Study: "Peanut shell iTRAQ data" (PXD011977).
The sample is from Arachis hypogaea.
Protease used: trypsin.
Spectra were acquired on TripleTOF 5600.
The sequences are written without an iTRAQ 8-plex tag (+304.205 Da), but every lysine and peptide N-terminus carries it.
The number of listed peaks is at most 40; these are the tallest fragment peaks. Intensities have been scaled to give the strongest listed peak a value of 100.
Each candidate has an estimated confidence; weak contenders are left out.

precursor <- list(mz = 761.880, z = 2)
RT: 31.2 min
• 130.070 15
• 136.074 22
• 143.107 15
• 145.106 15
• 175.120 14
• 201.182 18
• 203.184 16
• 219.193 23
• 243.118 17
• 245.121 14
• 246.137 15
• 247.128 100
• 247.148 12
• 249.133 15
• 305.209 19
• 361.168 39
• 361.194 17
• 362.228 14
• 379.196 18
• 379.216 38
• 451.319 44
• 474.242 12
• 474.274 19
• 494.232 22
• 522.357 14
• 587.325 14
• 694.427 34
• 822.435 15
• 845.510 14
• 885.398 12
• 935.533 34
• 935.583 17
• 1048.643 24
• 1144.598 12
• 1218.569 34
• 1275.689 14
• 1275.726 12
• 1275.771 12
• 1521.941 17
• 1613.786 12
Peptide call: GLYIYDDGFR, probability 0.98
PTMs: only the fixed ones
Calculated monoisotopic mass: 1521.7770 Da
Intensity explained: 16%
Bond coverage: 5 of 9
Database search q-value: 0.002
Measured neutral mass: 1521.745 Da
Matched peaks:
mz,ion
379.216,y3
494.232,y4
136.074,immonium Y
362.228,b1
175.120,y1
1144.598,b7
885.398,y7